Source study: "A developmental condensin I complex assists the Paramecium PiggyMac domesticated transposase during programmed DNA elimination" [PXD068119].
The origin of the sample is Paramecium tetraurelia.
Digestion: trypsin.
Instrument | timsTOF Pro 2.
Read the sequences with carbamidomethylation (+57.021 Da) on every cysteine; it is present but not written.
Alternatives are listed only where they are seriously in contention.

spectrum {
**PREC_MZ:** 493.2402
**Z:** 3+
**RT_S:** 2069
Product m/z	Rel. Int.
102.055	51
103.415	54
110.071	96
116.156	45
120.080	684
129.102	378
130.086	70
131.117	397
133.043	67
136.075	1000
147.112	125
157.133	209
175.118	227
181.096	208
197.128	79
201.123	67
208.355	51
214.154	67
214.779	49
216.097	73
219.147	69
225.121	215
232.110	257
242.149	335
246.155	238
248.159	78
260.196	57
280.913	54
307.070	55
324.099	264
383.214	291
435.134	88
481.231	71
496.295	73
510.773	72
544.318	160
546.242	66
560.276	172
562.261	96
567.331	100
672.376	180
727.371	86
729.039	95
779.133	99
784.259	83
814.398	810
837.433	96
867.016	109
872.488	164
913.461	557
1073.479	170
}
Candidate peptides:
#1 LQYCVSCAIHAR, almost certain, 99%
Mods: only the fixed ones
Elemental formula: C62H100N20O18S2
Intensity explained: 50%
Precursor neutral mass: 1476.699 Da
Fragment assignments: immonium H 110.071; immonium C(cam) 133.043; immonium Y 136.075; y1 175.118; a2 214.154; b2-NH3 225.121; b2 242.149; y2 246.155; YC internal 324.099; y3 383.214; y4 496.295; y5 567.331; y6 727.371; y7 814.398; y8 913.461; y9 1073.479